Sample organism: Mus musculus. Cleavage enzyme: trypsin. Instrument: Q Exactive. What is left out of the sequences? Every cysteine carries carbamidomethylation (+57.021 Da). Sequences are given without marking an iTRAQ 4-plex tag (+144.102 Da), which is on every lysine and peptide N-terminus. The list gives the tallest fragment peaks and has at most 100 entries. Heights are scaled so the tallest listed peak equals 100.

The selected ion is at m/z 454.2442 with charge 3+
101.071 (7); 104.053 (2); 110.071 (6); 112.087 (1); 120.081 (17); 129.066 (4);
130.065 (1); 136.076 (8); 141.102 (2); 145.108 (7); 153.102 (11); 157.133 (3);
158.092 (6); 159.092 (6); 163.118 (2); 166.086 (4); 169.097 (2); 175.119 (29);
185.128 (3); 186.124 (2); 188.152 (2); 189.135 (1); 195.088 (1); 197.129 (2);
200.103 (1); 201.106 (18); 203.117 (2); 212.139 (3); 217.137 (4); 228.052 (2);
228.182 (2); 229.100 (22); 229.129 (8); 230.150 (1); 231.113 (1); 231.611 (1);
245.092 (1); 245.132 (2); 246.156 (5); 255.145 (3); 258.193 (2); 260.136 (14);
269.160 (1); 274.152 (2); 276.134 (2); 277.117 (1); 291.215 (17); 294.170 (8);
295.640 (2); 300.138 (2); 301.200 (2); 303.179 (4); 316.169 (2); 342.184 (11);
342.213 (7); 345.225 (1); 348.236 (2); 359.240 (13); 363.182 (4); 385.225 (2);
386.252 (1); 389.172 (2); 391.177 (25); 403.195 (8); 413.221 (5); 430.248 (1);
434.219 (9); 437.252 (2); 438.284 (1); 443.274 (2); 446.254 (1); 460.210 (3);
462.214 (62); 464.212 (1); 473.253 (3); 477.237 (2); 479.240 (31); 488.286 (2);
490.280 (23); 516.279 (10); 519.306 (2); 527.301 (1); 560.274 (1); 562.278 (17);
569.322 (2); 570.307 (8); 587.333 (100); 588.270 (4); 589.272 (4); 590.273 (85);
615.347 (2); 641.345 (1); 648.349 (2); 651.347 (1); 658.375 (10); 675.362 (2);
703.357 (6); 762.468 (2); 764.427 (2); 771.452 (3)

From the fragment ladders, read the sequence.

From precursor m/z 454.2442 and charge 3+, the neutral mass comes to 1359.711 Da.

In the y series, reading runs from the C-terminus and begins at water plus a proton (19.018):
y1 175.119: +156.101 = R
y2 246.156: +71.037 = A
y3 359.240: +113.084 = L/I
y4 490.280: +131.040 = M
y5 587.333: +97.053 = P
y6 658.375: +71.042 = A
y7 771.452: +113.077 = L/I
Going from the last y ion to the whole peptide (MH+): 589.27 = residues left unassigned

From the N-terminus, the b series, with one proton (1.007) as its origin:
b1 260.136: +259.129 = D with the terminal +144.10
b2 391.177: +131.041 = M
b3 462.214: +71.037 = A
b4 590.273: +128.059 = Q
b5 703.357: +113.084 = L/I

Matched to DMAQIAPMLAR, 1359.712 Da calc. These steps cannot tell L from I.

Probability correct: 0.99
Peak identities:
175.119: y1
246.156: y2
359.240: y3
490.280: y4
587.333: y5
294.170: y5^2+
658.375: y6
771.452: y7
260.136: b1
391.177: b2
462.214: b3
590.273: b4
703.357: b5
158.092: y1-NH3
229.129: y2-NH3
342.213: y3-NH3
473.253: y4-NH3
570.307: y5-NH3
641.345: y6-NH3
363.182: a2
434.219: a3
562.278: a4
675.362: a5
141.102: AP-CO internal
157.133: IA-CO internal
169.097: AP internal
185.128: IA internal
200.103: AQ internal
201.106: PM-CO internal
217.137: ML-CO internal
229.100: PM internal
245.132: ML internal
300.138: APM internal
316.169: MLA internal
342.184: PML internal
413.221: IAPM internal
101.071: immonium Q
104.053: immonium M
112.087: immonium R-NH3
145.108: whole tag